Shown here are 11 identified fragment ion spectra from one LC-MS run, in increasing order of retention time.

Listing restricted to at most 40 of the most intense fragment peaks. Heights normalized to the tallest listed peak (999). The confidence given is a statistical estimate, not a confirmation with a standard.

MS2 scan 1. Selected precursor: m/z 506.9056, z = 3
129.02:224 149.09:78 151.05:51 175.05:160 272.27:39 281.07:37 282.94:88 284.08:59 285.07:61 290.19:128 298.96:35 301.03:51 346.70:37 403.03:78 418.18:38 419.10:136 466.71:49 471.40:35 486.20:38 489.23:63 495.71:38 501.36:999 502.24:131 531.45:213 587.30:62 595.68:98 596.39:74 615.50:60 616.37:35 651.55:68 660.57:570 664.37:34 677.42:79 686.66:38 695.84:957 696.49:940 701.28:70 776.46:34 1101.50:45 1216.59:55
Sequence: KAEEERVEEEDR
Estimated confidence: 0.99
Formula: C60H99N19O27
Measured neutral mass: 1517.695 Da
Fragment matches: 175.05 -> y1; 272.27 -> y2-H2O; 290.19 -> y2; 419.10 -> y3; 466.71 -> y7^2+; 486.20 -> b8^2+; 501.36 -> prec-H2O^3+; 531.45 -> y8^2+; 587.30 -> b5; 595.68 -> y9^2+; 615.50 -> b10^2+; 660.57 -> y10^2+; 677.42 -> y5; 695.84 -> y11^2+; 776.46 -> y6

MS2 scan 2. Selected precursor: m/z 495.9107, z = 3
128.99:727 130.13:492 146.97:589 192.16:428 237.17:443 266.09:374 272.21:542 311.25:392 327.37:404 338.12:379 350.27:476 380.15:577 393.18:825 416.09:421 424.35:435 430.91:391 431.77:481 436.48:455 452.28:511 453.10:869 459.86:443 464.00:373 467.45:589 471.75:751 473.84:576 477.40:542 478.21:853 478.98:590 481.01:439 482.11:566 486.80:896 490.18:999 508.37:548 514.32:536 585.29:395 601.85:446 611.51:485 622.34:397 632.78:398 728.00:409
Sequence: HQNLENEIHSHK
Estimated confidence: 0.95
Formula: C62H96N22O21
Source protein: Spectrin beta, non-erythrocytic 5 (Sptbn5, A0A571BF02)
Measured neutral mass: 1484.710 Da
Fragment matches: 146.97 -> y1; 266.09 -> b2; 380.15 -> b3; 508.37 -> y4; 601.85 -> b10^2+; 622.34 -> b5

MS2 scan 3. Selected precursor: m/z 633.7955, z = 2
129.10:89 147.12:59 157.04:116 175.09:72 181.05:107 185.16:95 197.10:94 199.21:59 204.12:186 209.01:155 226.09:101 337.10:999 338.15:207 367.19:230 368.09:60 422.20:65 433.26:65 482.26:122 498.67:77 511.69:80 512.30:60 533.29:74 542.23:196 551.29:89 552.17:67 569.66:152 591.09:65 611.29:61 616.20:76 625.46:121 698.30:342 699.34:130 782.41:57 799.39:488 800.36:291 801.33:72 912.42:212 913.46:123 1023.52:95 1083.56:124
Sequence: EPQLTSEDYGK
Estimated confidence: 0.99
Formula: C54H83N13O22
Source protein: Spectrin alpha chain, erythrocytic 1 (Spta1, P08032)
Measured neutral mass: 1265.576 Da
Fragment matches: 129.10 -> y1-H2O; 147.12 -> y1; 199.21 -> a2; 204.12 -> y2; 209.01 -> b2-H2O; 337.10 -> b3-H2O; 367.19 -> y3; 368.09 -> y3 13C; 482.26 -> y4; 551.29 -> b5-H2O; 611.29 -> y5; 698.30 -> y6; 699.34 -> y6 13C; 782.41 -> y7-NH3; 799.39 -> y7; 800.36 -> y7 13C; 912.42 -> y8; 913.46 -> y8 13C; 1023.52 -> y9-NH3

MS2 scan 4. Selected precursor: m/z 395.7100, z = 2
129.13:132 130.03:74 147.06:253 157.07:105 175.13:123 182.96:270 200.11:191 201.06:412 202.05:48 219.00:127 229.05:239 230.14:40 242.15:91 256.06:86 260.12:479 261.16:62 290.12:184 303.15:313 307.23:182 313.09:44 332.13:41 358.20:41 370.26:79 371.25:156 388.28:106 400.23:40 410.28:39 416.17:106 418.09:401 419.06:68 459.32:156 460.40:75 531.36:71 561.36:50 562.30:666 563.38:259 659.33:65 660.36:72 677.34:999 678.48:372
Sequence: LDCAQLK
Estimated confidence: 0.99
Formula: C33H59N9O11S
Source protein: 2',3'-cyclic-nucleotide 3'-phosphodiesterase (Cnp, P16330)
Measured neutral mass: 789.405 Da
Fragment matches: 129.13 -> y1-H2O; 147.06 -> y1; 201.06 -> a2; 229.05 -> b2; 242.15 -> y2-H2O; 260.12 -> y2; 332.13 -> b3; 370.26 -> y3-H2O; 371.25 -> y3-NH3; 388.28 -> y3; 459.32 -> y4; 531.36 -> b5; 562.30 -> y5; 563.38 -> y5 13C; 659.33 -> y6-H2O; 660.36 -> y6-NH3; 677.34 -> y6; 678.48 -> y6 13C

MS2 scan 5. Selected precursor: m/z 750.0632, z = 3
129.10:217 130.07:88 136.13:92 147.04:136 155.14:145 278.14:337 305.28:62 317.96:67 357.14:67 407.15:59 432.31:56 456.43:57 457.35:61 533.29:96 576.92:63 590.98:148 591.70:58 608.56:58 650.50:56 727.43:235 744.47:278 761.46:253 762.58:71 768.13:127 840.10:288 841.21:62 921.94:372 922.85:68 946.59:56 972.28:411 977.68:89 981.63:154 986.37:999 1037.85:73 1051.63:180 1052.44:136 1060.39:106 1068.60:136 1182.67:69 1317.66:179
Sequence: RTVPTGDLALRPGTVSGYEMK
Estimated confidence: 0.99
Formula: C97H162N28O31S
Source protein: Periaxin (Prx, O55103)
Measured neutral mass: 2247.168 Da
Fragment matches: 129.10 -> a1 or y1-H2O; 136.13 -> immonium Y; 147.04 -> y1; 278.14 -> y2; 357.14 -> b3; 407.15 -> y3; 456.43 -> b9^2+; 590.98 -> b11^2+; 727.43 -> b7; 744.47 -> prec-H2O^3+; 761.46 -> y14^2+; 768.13 -> b15^2+; 840.10 -> b17^2+; 921.94 -> b18^2+; 946.59 -> y18^2+; 986.37 -> b19^2+; 1051.63 -> b20^2+; 1068.60 -> y10; 1317.66 -> b13-NH3

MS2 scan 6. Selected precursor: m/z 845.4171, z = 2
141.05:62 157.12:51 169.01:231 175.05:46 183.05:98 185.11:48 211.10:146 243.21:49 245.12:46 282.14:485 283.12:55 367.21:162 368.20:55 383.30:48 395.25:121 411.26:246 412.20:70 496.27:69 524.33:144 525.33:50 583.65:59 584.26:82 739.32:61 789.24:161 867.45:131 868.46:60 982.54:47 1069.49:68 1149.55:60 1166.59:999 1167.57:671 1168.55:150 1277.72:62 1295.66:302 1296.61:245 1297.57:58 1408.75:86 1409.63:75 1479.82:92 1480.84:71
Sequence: LPAIEPSDQGQYLCR
Estimated confidence: 0.99
Formula: C73H116N20O24S
Source protein: Basement membrane-specific heparan sulfate proteoglycan core protein (Hspg2, Q05793)
Measured neutral mass: 1688.820 Da
Fragment matches: 157.12 -> y1-H2O; 175.05 -> y1; 183.05 -> a2; 211.10 -> b2; 282.14 -> b3; 367.21 -> a4; 395.25 -> b4; 496.27 -> a5; 524.33 -> b5; 525.33 -> b5 13C; 584.26 -> y10^2+; 739.32 -> y6; 789.24 -> y14^2+; 867.45 -> y7; 868.46 -> y7 13C; 982.54 -> y8; 1069.49 -> y9; 1149.55 -> y10-NH3; 1166.59 -> y10; 1167.57 -> y10 13C; 1277.72 -> y11-H2O; 1295.66 -> y11; 1296.61 -> y11 13C; 1408.75 -> y12; 1409.63 -> y12 13C; 1479.82 -> y13; 1480.84 -> y13 13C

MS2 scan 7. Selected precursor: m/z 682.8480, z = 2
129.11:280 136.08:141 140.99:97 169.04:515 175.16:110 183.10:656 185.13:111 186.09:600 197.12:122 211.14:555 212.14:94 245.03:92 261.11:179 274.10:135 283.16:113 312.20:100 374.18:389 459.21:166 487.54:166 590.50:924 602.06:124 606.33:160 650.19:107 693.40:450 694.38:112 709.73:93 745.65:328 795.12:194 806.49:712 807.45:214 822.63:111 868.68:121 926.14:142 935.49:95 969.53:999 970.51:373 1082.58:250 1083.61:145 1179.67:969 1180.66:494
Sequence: GQPLYLSCELNK
Estimated confidence: 0.99
Formula: C60H97N15O19S
Source protein: Titin (Ttn, A2ASS6)
Measured neutral mass: 1363.681 Da
Fragment matches: 129.11 -> y1-H2O; 136.08 -> immonium Y; 169.04 -> b2-NH3; 186.09 -> b2; 261.11 -> y2; 283.16 -> b3; 374.18 -> y3; 590.50 -> y10^2+; 606.33 -> y5; 693.40 -> y6; 694.38 -> y6 13C; 806.49 -> y7; 807.45 -> y7 13C; 969.53 -> y8; 970.51 -> y8 13C; 1082.58 -> y9; 1083.61 -> y9 13C; 1179.67 -> y10; 1180.66 -> y10 13C

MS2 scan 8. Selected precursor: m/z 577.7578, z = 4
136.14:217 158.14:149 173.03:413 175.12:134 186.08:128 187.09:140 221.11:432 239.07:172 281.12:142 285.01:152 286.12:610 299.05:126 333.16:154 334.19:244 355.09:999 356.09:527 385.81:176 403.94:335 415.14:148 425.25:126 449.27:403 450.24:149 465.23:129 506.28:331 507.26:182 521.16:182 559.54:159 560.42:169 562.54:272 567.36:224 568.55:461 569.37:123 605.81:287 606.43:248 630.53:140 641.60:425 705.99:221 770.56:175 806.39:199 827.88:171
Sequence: NAFACFDEEASGFIHEDHLR
Estimated confidence: 0.99
Formula: C101H142N28O33S
Source protein: Myosin regulatory light polypeptide 9 (Myl9, Q9CQ19)
Measured neutral mass: 2307.002 Da
Fragment matches: 158.14 -> a2 or y1-NH3; 175.12 -> y1; 186.08 -> b2; 333.16 -> b3; 403.94 -> y6^2+ or b4; 425.25 -> y3; 562.54 -> y9^2+; 605.81 -> y10^2+; 641.60 -> y11^2+; 705.99 -> y12^2+; 770.56 -> y13^2+; 806.39 -> y6; 827.88 -> y14^2+

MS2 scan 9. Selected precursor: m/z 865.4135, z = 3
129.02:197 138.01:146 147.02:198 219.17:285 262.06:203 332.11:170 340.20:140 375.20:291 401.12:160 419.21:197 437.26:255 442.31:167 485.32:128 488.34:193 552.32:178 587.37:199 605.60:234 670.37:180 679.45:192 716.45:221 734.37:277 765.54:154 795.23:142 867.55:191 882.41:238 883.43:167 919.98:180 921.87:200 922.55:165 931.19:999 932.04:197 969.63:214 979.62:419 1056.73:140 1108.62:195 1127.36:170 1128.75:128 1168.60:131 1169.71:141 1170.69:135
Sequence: AM(+15.99)LSWEPPLEDGGSEITNYIIDK
Estimated confidence: 0.99
Formula: C115H176N26O40S
Source protein: Titin (Ttn, A2ASS6)
Measured neutral mass: 2593.219 Da
Fragment matches: 147.02 -> y1; 219.17 -> b2; 262.06 -> y2; 332.11 -> b3; 375.20 -> y3; 401.12 -> b4-H2O; 419.21 -> b4; 488.34 -> y4; 587.37 -> b5-H2O; 716.45 -> b6-H2O; 734.37 -> b6; 765.54 -> y6; 882.41 -> y16^2+; 931.19 -> y17^2+; 979.62 -> y8; 1108.62 -> y9

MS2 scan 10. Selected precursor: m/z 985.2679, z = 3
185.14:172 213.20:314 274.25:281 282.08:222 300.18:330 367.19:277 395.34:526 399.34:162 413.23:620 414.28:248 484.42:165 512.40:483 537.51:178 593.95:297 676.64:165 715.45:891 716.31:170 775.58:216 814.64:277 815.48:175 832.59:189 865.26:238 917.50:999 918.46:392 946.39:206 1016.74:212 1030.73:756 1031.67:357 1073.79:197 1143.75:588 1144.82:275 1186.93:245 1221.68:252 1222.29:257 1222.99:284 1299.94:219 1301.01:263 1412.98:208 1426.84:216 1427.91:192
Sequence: LVSLVPPLLLAAVGLAGLLLLCVPTQDVR
Estimated confidence: 0.90
Formula: C138H241N33O35S
Source protein: Ectonucleoside triphosphate diphosphohydrolase 2 (Entpd2, O55026)
Measured neutral mass: 2952.782 Da
Fragment matches: 185.14 -> a2; 213.20 -> b2; 274.25 -> y2; 300.18 -> b3; 395.34 -> b4-H2O; 413.23 -> b4; 484.42 -> a5; 512.40 -> b5; 715.45 -> y6; 716.31 -> y6 13C; 814.64 -> y7; 815.48 -> y7 13C; 917.50 -> y8; 918.46 -> y8 13C; 1030.73 -> y9; 1031.67 -> y9 13C; 1143.75 -> y10; 1144.82 -> y10 13C; 1221.68 -> y24^2+; 1426.84 -> y13; 1427.91 -> y13 13C

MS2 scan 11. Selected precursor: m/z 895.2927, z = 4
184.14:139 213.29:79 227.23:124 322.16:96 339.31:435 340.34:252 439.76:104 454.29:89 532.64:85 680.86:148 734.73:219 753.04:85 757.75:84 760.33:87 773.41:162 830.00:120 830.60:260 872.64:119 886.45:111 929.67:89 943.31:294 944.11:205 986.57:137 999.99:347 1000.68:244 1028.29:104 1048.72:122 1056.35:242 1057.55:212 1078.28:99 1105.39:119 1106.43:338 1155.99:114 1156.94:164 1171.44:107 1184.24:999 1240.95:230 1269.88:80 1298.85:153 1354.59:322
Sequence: YGVVLGAVIGGILGVVLLLLLLFYLIRYCWLR
Estimated confidence: 0.90
Formula: C178H285N39O36S
Source protein: Myelin protein P0 (Mpz, P27573)
Measured neutral mass: 3577.142 Da
Fragment matches: 734.73 -> b16^2+; 773.41 -> y11^2+; 830.00 -> y12^2+; 872.64 -> b9; 886.45 -> y13^2+; 929.67 -> b10; 943.31 -> y14^2+; 986.57 -> b11; 999.99 -> y15^2+; 1056.35 -> y16^2+; 1269.88 -> b14

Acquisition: Organism(s): Mus musculus. Experimental condition: strain: C57BL/6J; material: sciatic nerve myelin fraction (pooled nerves); extract: myelin isolated by sucrose gradient ultracentrifugation. Cleavage enzyme: trypsin. The mass spectrometer used was Orbitrap Fusion Lumos, with HCD as the fragmentation method. The fragment scans are low resolution (about ±0.5 m/z).